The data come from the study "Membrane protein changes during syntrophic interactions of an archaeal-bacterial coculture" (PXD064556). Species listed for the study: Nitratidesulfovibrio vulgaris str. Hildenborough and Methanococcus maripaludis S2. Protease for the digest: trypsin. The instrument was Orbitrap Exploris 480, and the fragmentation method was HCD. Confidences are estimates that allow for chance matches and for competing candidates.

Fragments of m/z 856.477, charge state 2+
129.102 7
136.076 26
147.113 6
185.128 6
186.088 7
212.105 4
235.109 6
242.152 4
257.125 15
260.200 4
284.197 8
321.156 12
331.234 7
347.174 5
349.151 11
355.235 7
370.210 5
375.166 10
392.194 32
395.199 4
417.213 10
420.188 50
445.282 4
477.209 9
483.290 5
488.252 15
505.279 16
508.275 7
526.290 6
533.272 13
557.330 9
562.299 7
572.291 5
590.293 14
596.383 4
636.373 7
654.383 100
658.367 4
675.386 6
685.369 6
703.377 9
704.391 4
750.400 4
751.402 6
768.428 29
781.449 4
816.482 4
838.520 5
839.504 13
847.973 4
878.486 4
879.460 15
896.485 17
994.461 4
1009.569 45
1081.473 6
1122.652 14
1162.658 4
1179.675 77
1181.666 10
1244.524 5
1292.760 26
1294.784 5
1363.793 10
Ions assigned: 147.113: y1, 260.200: y2, 331.234: y3, 557.330: y5, 654.383: y6, 768.428: y7, 896.485: y8, 1009.569: y9, 1122.652: y10, 1179.675: y11, 1292.760: y12, 1363.793: y13, 186.088: b3, 349.151: b4, 420.188: b5, 533.272: b6, 590.293: b7, 703.377: b8, 129.102: y1-H2O, 636.373: y6-H2O, 751.402: y7-NH3, 879.460: y8-NH3, 1162.658: y11-NH3, 685.369: b8-H2O, 321.156: a4, 392.194: a5, 505.279: a6, 562.299: a7, 675.386: a8, 185.128: int(AI), 212.105: int(NP), 235.109: int(AY), 242.152: int(LQ), 284.197: int(IGI), 355.235: int(ILQ), 508.275: int(PPEAL), 136.076: immonium Y
Best candidate: GGAYAIGILQNPPEALK (very high, 99%)
Molecular formula: C78H126N20O23
Calculated mass: 1710.9305 Da
Cleavages seen: 13 of 16
Observed mass: 1710.939 Da